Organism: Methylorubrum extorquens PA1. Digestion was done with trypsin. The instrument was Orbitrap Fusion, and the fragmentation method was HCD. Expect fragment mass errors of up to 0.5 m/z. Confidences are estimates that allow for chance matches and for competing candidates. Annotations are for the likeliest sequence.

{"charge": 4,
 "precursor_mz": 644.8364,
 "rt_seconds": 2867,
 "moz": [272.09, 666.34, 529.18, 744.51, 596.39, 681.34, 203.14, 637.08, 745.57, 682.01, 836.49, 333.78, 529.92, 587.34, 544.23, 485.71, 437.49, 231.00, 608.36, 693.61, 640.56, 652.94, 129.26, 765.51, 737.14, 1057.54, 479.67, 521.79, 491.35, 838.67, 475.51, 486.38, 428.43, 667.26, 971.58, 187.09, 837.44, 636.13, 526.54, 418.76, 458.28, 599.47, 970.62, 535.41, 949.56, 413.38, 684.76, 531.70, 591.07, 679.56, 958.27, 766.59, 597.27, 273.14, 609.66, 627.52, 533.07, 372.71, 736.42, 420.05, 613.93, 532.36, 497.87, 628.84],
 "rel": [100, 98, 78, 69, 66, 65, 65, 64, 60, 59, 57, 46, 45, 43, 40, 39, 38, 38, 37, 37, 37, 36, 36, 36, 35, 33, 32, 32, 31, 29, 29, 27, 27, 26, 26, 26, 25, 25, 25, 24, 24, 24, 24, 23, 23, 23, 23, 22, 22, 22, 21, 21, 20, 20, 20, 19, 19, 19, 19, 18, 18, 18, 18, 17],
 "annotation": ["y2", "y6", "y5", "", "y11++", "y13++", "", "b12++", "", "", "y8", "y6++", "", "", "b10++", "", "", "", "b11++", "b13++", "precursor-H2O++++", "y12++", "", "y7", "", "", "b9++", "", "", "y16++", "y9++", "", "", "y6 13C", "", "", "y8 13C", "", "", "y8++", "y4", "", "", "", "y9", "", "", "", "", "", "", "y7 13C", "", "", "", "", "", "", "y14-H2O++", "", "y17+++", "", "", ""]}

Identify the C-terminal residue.
The residue is arginine (R).

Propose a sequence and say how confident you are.
LKGHTNSYGEQGIELLAVHAGEPR - 0.99

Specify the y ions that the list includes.
y2, y4, y5, y6, y7, y8, y9, y11, y12, y13, y16 and y17.

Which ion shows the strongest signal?
m/z 272.09 = y2; the last 2 residues (PR), charge 1+.

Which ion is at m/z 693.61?
Ion: b13++. m/z: 693.61. Corresponds to the first 13 residues (LKGHTNSYGEQGI), charge 2+.

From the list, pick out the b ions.
b9, b10, b11, b12 and b13.